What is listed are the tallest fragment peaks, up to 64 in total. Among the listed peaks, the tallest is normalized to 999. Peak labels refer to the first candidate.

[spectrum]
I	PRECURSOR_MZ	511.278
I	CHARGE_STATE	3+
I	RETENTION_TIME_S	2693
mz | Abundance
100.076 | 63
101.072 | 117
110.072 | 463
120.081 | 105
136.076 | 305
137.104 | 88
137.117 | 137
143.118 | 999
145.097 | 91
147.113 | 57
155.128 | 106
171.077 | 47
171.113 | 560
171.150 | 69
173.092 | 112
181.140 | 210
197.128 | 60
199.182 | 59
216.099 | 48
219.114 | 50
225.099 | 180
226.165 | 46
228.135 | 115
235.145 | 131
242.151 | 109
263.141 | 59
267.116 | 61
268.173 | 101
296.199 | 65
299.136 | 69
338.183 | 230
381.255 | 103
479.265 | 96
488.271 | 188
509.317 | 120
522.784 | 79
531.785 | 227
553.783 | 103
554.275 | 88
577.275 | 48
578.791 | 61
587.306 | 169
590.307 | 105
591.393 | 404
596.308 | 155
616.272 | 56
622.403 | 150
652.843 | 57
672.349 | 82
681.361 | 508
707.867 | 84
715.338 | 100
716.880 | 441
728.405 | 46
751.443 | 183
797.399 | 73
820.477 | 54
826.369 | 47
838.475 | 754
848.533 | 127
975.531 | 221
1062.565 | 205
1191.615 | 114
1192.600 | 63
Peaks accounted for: y1 +R[+6.0201] (181.140), y2 +S (268.173), y3 +I (381.255), y4 +Q (509.317), y5 +L (622.403), y6 +E (751.443), y7 +S (838.475), y8 +H (975.531), y8(2+) (488.271), y9 +S (1062.565), y9(2+) (531.785), y10 +E (1191.615), y10(2+) (596.308), y11(2+) +I (652.843), y12(2+) +G (681.361), y13(2+) +A (716.880), b2 +VA (171.113), b3 +G (228.135), y8-H2O(2+) (479.265), y9-H2O(2+) (522.784), y10-H2O(2+) (587.306), y12-H2O(2+) (672.349), y13-H2O(2+) (707.867), a2 (143.118), internal SH (225.099), internal LQ (242.151), Imm-Q (101.072), Imm-H (110.072)
Candidate sequences: {"VAGIESHSELQISR[+6.0201]": "almost certain, 99%"}
Mods: a heavy SILAC label on R14
Molecular formula: C58[13C]6H108N20O23
Cleavages seen: 13 of 13
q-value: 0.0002
Organism: Homo sapiens
Order not shown by the fragments: none

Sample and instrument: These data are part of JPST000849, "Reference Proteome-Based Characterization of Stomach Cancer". The origin of the sample is Homo sapiens. Quantitative proteomic characterization of stomach (gastric) cancer cell lines using a SILAC-labelled reference proteome as an internal standard. Several gastric cancer cell lines (SNU-1, SNU-5, SNU-16, MKN-45, MKN-74) were analysed with replicates and peptide fractionation. Conditions of this sample: strain: SNU-16; material: cells; health: stomach cancer; fraction: fraction 6. The peptides come from proteins digested with trypsin. For these measurements the instrument was Q Exactive and fragmentation was done by HCD.